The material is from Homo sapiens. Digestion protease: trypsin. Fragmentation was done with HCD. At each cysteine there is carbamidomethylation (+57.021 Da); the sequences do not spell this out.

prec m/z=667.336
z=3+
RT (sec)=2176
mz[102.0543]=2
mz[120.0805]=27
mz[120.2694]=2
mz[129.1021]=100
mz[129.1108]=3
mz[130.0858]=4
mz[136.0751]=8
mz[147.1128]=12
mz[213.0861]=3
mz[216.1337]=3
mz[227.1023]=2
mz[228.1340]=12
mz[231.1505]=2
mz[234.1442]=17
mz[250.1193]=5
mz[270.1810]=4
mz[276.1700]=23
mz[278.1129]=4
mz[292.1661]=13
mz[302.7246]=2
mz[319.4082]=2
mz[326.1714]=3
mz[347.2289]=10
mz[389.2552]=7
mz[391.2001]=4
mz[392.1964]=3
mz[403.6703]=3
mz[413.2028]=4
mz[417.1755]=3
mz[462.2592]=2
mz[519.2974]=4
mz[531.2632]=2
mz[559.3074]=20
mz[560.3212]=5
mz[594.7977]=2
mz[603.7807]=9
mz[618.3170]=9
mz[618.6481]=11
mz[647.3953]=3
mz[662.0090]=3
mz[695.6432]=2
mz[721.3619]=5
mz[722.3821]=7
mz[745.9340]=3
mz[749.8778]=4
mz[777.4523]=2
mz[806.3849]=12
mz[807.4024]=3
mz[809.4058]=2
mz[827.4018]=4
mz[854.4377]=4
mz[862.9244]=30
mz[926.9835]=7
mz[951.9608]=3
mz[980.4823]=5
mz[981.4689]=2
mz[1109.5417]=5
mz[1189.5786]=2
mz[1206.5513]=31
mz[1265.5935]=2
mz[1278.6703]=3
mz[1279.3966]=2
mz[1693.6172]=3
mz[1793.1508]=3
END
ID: FKLNYKPEEEYPDLSK (secure)
Modifications: none | Formula: C93H138N20O29 | Theoretical neutral mass: 1998.9939 Da | Explained intensity: 82% | Bond coverage: 10 of 15 | Protein match: Creatine kinase M-type (CKM, P06732) | Protein positions: 10-25 | Organism: Homo sapiens
Annotation:
- y1-H2O, 129.1021
- y10, 1206.5513
- y14^2+, 862.9244
- imm(F), 120.0805
- b2, 276.1700
- y5, 559.3074
- y2, 234.1442
- internal-YK, 292.1661
- y13^2+, 806.3849
- internal-LN, 228.1340
- y1, 147.1128
- y15^3+ 13C, 618.6481
- y3, 347.2289
- y10^2+, 603.7807
- y15^3+, 618.3170
- imm(Y), 136.0751
- y15^2+, 926.9835
- b3, 389.2552
- y6, 722.3821
- internal-NY-CO, 250.1193
- b11^2+, 721.3619
- b13^2+, 827.4018
- internal-PDLS, 413.2028
- internal-KLNY, 519.2974
- y1-NH3, 130.0858
- internal-LNY, 391.2001
- internal-NY, 278.1129
- y2-H2O, 216.1337
- internal-PD, 213.0861
- internal-PDL, 326.1714
- internal-PE, 227.1023
- y4, 462.2592
- imm(E), 102.0543